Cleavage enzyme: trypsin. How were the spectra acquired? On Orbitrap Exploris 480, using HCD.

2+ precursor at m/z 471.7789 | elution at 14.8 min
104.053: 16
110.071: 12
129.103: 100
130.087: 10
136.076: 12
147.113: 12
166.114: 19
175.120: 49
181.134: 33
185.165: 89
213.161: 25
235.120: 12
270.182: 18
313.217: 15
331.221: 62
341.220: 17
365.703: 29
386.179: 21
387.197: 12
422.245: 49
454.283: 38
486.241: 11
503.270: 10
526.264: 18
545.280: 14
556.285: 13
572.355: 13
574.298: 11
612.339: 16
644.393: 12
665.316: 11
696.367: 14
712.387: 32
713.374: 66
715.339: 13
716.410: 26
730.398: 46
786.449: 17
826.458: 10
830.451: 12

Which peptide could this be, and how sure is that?
VIGAVGDRR, very high

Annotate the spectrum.
y1 at 175.120 | a2 at 185.165 | b2 at 213.161 | b3 at 270.182 | y2 at 331.221 | b4 at 341.220 | y7++ at 365.703 | y8++ at 422.245 | y4-NH3 at 486.241 | y4 at 503.270 | b7 at 612.339 | y7-H2O at 712.387 | y7-NH3 at 713.374 | y7 at 730.398 | y8-NH3 at 826.458

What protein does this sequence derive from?
3-deoxy-D-arabinoheptulosonate-7-phosphate synthase (SAMN02745219_00384, A0A1M6BBX5, Desulfofundulus thermosubterraneus), residues 38 to 46; it is shared, with other genes numbering 1.

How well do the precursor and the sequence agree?
Compared with the calculated m/z (471.7776), the error amounts to +2.7 ppm.